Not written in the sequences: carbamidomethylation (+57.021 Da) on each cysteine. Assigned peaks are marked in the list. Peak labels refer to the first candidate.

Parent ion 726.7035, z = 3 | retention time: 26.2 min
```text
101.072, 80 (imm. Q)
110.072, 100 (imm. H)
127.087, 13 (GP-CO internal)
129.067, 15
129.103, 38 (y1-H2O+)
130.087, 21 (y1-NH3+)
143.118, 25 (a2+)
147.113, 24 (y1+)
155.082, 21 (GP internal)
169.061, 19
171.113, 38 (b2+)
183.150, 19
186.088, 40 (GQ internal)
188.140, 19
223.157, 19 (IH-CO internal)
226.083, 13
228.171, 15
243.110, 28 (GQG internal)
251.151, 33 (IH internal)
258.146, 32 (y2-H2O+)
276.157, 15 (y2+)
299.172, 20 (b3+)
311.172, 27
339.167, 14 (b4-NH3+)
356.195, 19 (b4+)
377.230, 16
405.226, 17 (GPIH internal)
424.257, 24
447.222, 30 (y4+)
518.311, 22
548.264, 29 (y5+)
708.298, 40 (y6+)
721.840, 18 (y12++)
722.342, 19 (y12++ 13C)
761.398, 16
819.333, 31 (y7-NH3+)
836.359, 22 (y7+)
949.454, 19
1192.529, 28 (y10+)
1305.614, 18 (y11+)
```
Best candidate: LGQGIGPIHLNEIQCTGNEK
Confidence: 99%
Elemental formula: C92H152N28O31S | Error: -0.6 ppm | Explained intensity: 79% | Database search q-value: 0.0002 | Source protein: Lysyl oxidase homolog 2 (LOXL2, Q9Y4K0) | Protein positions: 381-400 | Measured neutral mass: 2177.089 Da | Residues whose order the peaks leave open: L1-G2, I5-I8, N11-I13, G17-N18

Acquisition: The sample comes from Homo sapiens. Digestion protease: trypsin. The spectra come from Q Exactive, and fragmentation was by HCD.